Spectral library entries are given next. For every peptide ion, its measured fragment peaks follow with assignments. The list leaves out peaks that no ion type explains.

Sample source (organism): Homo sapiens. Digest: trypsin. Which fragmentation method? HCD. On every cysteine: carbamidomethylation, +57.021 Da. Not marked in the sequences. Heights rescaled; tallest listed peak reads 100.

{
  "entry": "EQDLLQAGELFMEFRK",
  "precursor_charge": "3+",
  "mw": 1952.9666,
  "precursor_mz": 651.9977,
  "data": [[101.071, 15, "immonium Q"], [102.055, 36, "a1"], [120.081, 56, "immonium F"], [129.066, 54, "int(AG)"], [129.102, 13, "y1-H2O"], [147.113, 18, "y1"], [187.072, 14, "int(GE)"], [201.123, 25, "int(DL-CO)"], [225.124, 11, "int(EL-H2O)"], [229.118, 28, "int(DL)"], [240.098, 67, "b2-H2O"], [242.150, 36, "int(LQ)"], [243.134, 9, "int(EL)"], [258.109, 23, "b2"], [300.156, 10, "int(GEL)"], [303.213, 10, "y2"], [342.203, 12, "int(DLL)"], [355.125, 100, "b3-H2O"], [450.283, 18, "y3"], [468.208, 20, "b4-H2O"], [485.763, 9, "y7 2+"], [578.793, 18, "y9 2+"], [579.323, 33, "y4"], [614.314, 46, "y10 2+"], [669.339, 37, "y11-H2O 2+"], [669.833, 74, "y11-NH3 2+"], [678.344, 39, "y11 2+"], [710.366, 47, "y5"], [734.885, 41, "y12 2+"], [848.937, 13, "y14 2+"], [849.442, 23, "y14 2+ 13C"], [857.434, 57, "y6"], [970.522, 33, "y7"], [1099.557, 11, "y8"], [1156.581, 37, "y9"], [1227.616, 46, "y10"], [1355.661, 10, "y11"]]
}
Conf.: 99%

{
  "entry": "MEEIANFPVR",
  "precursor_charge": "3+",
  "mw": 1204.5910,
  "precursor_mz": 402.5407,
  "data": [[120.082, 82, "immonium F"], [158.093, 3, "y1-NH3"], [169.134, 9, "int(PV-CO)"], [175.120, 32, "y1"], [185.129, 2, "int(IA)"], [186.089, 4, "int(AN)"], [186.125, 12, "y3 2+"], [197.130, 9, "int(PV)"], [215.141, 8, "int(EI-CO)"], [231.099, 2, "int(EE-CO)"], [233.097, 10, "a2"], [241.083, 3, "int(EE-H2O)"], [243.135, 2, "int(EI)"], [257.162, 5, "y2-NH3"], [259.094, 8, "int(EE)"], [261.092, 24, "b2"], [274.189, 25, "y2"], [299.171, 2, "int(IAN)"], [353.231, 5, "y3-H2O"], [354.168, 5, "int(EEI-H2O)"], [354.216, 10, "y3-NH3"], [371.242, 100, "y3"], [372.178, 4, "int(EEI)"], [390.135, 39, "b3"], [443.216, 2, "int(EEIA)"], [475.226, 6, "a4"], [501.290, 2, "y4-NH3"], [503.219, 10, "b4"], [518.312, 15, "y4"], [546.264, 2, "a5"], [574.260, 4, "b5"], [615.328, 7, "y5-NH3"], [632.356, 8, "y5"], [686.367, 16, "y6-NH3"], [703.389, 3, "y6"], [799.456, 3, "y7-NH3"]]
}
Conf.: 99%